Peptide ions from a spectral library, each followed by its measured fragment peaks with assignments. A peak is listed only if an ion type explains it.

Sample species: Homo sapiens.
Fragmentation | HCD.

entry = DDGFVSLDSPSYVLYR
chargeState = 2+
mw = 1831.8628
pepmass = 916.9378
| mz | Rel. Int. | label |
| :--- | :--- | :--- |
| 120.081 | 8052 | immonium F |
| 136.076 | 1375 | immonium Y |
| 175.119 | 2795 | y1 |
| 177.103 | 1432 | internal-GF-CO |
| 187.109 | 853 | internal-VS |
| 201.124 | 944 | internal-SL |
| 203.066 | 431 | a2 |
| 205.097 | 758 | internal-GF |
| 231.061 | 3386 | b2 |
| 288.083 | 10000 | b3 |
| 320.124 | 1245 | internal-DGF |
| 338.182 | 882 | y2 |
| 407.156 | 4729 | a4 |
| 435.151 | 4158 | b4 |
| 451.266 | 1212 | y3 |
| 550.333 | 410 | y4 |
| 897.485 | 3259 | y7 |
| 984.517 | 6040 | y8 |
| 1099.542 | 5381 | y9 |
| 1212.623 | 1924 | y10 |
| 1281.642 | 446 | y11-H2O |
| 1299.657 | 8276 | y11 |
| 1398.718 | 2285 | y12 |
P(correct): 99%

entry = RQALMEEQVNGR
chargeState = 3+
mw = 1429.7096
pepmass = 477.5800
| mz | Rel. Int. | label |
| :--- | :--- | :--- |
| 175.119 | 1544 | y1 |
| 232.141 | 1207 | y2 |
| 241.082 | 1307 | internal-EE-H2O |
| 259.093 | 507 | internal-EE |
| 261.091 | 733 | internal-ME |
| 329.157 | 1221 | y3-NH3 |
| 346.184 | 6802 | y3 |
| 356.205 | 3276 | b3 |
| 441.293 | 1749 | a4 |
| 445.253 | 7153 | y4 |
| 469.289 | 10000 | b4 |
| 556.288 | 2472 | y5-NH3 |
| 572.336 | 1958 | a5 |
| 573.314 | 5264 | y5 |
| 600.331 | 7964 | b5 |
| 684.341 | 1520 | y6-H2O |
| 701.376 | 1486 | a6 |
| 702.354 | 3643 | y6 |
| 729.371 | 5835 | b6 |
| 813.377 | 1224 | y7-H2O |
| 831.391 | 1821 | y7 |
| 858.409 | 1948 | b7 |
| 986.471 | 1519 | b8 |
P(correct): 99%